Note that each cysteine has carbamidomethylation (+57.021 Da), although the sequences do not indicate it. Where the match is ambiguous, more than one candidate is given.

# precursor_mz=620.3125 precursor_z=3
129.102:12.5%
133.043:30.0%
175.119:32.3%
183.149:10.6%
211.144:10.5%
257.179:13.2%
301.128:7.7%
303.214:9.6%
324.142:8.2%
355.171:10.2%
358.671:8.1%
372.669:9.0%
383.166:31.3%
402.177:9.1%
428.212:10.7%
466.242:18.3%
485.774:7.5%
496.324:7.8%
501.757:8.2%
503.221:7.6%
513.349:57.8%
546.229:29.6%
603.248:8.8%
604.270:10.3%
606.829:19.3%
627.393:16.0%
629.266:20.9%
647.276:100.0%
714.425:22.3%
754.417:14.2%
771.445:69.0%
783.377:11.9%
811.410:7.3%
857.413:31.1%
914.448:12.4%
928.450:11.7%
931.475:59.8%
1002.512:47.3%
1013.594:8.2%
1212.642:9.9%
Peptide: [Carbamyl]-TTHYTPLACGSNPLKR 0.99
Calculated monoisotopic mass: 1857.9156 Da | Precursor error: +0.1 ppm | Intensity explained: 90% | Backbone bonds with an ion: 12 of 15 | Precursor neutral mass: 1857.916 Da | Order not fixed by the main ion series: T1-H3, P13-L14
Fragment ions:
133.043 → imm. C(cam)
175.119 → y1
183.149 → int PL-CO
211.144 → int PL
257.179 → y4^2+
301.128 → int HY
303.214 → y2
324.142 → b5^2+
355.171 → a3
372.669 → b6^2+
383.166 → b3
402.177 → int THY
466.242 → y8^2+
496.324 → y4-NH3
501.757 → y9^2+
503.221 → int THYT
513.349 → y4
546.229 → b4
606.829 → y11^2+
627.393 → y5
629.266 → b5-H2O
647.276 → b5
714.425 → y6
754.417 → y7-NH3
771.445 → y7
857.413 → b7
914.448 → y8-NH3
928.450 → b8
931.475 → y8
1002.512 → y9
1212.642 → y11

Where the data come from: Taxon: Homo sapiens. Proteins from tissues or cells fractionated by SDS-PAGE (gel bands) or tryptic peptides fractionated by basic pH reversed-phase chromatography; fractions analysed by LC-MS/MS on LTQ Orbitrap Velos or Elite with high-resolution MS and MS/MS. Enzyme: trypsin. Fragmented by HCD.